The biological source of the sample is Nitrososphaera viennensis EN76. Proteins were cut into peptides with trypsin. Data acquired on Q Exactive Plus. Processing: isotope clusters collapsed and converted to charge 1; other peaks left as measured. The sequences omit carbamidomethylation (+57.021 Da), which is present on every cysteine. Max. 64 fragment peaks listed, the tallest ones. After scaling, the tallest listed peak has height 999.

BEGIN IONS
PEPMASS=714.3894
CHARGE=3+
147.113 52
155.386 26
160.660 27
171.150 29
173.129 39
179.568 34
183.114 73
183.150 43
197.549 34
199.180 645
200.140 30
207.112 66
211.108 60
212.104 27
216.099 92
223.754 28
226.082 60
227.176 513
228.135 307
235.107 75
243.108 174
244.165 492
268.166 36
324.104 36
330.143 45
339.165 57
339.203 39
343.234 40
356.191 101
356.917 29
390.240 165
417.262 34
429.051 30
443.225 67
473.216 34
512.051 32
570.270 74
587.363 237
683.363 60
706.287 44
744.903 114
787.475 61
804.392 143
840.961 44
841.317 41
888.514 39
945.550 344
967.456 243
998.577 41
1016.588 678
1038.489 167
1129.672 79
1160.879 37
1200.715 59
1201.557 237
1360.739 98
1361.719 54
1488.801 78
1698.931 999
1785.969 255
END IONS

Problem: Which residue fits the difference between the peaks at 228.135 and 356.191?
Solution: Spacing 128.056 -> glutamine (Q), residue mass 128.059.

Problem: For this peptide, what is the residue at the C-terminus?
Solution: Lysine, symbol K.

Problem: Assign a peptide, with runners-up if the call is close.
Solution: INQSPLGACAIAGTSIGINRK
Confidence: high, 99%

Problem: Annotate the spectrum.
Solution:
m/z 147.113: y1
m/z 200.140: a2
m/z 211.108: b2-NH3
m/z 216.099: internal-QS
m/z 228.135: b2
m/z 243.108: internal-NQ
m/z 268.166: internal-PLG
m/z 330.143: internal-NQS
m/z 339.165: b3-NH3
m/z 339.203: internal-PLGA
m/z 356.191: b3
m/z 417.262: y3
m/z 443.225: b4
m/z 570.270: internal-PLGACA
m/z 587.363: y5
m/z 744.903: y15^2
m/z 787.475: y7
m/z 840.961: y17-H2O^2
m/z 945.550: y9
m/z 998.577: y10-H2O
m/z 1016.588: y10
m/z 1129.672: y11
m/z 1200.715: y12
m/z 1360.739: y13
m/z 1488.801: y15
m/z 1698.931: y17
m/z 1785.969: y18